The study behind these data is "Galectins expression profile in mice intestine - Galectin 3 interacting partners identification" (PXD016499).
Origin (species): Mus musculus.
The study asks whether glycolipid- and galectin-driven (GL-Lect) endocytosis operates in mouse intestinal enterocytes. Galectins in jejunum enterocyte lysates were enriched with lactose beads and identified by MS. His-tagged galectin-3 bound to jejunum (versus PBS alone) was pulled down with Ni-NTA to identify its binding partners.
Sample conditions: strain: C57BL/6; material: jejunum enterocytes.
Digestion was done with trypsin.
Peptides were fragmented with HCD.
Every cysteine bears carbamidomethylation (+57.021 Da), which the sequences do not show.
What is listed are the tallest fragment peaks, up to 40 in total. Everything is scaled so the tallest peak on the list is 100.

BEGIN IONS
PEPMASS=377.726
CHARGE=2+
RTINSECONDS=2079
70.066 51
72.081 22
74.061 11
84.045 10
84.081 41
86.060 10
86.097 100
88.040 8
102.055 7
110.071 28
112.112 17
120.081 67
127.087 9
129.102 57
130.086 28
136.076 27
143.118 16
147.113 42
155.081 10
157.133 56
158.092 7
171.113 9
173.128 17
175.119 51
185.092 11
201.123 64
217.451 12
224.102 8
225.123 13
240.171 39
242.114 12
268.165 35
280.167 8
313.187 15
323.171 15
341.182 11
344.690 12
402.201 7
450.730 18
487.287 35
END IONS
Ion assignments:
mz,ion
70.066,imm(P)
74.061,imm(T)
84.081,imm(K-NH3)
129.102,y1-H2O
130.086,y1-NH3
143.118,a1
147.113,y1
171.113,b1
201.123,y2-NH3
240.171,a2
268.165,b2
341.182,TAPA internal
487.287,y5
Likeliest peptide: [Acetyl]-KPTAPAK
Match confidence: toss-up, 55%
Also possible: K[Acetyl]PTAPAK (long shot, 35%)
Too few site-determining ions to place the modification firmly.
From protein: Cation-independent mannose-6-phosphate receptor (Igf2r, Q07113) | Protein positions: 2462-2468 | Observed mass: 753.437 Da